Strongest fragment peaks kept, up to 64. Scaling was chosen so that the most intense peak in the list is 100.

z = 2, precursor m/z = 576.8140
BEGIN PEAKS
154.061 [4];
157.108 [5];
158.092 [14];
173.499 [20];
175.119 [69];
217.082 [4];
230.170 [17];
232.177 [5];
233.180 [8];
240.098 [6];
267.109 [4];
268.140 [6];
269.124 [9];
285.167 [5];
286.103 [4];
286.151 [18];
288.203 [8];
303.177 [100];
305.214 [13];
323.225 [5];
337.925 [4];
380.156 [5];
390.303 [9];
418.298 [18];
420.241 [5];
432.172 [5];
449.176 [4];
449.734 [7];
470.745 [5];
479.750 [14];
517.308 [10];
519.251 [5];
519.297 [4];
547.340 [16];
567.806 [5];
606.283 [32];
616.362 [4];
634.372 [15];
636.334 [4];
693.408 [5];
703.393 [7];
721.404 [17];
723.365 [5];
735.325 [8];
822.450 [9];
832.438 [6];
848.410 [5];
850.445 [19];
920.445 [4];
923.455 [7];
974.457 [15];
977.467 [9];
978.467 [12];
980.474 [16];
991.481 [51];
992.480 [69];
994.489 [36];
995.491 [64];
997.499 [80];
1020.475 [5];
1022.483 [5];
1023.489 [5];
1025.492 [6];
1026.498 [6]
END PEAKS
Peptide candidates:
1) (tmtpro)-LESSEQR [almost certain, 99%]
Modifications: a TMTpro tag on the N-terminus
Chemical formula: C41[13C]7H82N12[15N]2O18
Calculated monoisotopic mass: 1151.6107 Da
Error: +2.4 ppm
Order taken from the database: none
Identified fragments:
157.11 y1-18
158.09 y1-17
175.12 y1
285.17 y2-18
286.15 y2-17
303.18 y2
305.21 tag ion
390.30 a1
418.30 b1
432.17 internal SSEQ
519.25 y4
547.34 b2
567.81 prec-18^2
606.28 y5
616.36 b3-18
634.37 b3
693.41 a4
703.39 b4-18
721.40 b4
735.33 y6
822.45 a5
832.44 b5-18
850.45 b5

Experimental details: The sample is from Rattus norvegicus. Sample conditions: material: whole brain. Enzyme used for proteolysis: trypsin. Mass spectrometer Orbitrap Fusion, fragmentation HCD.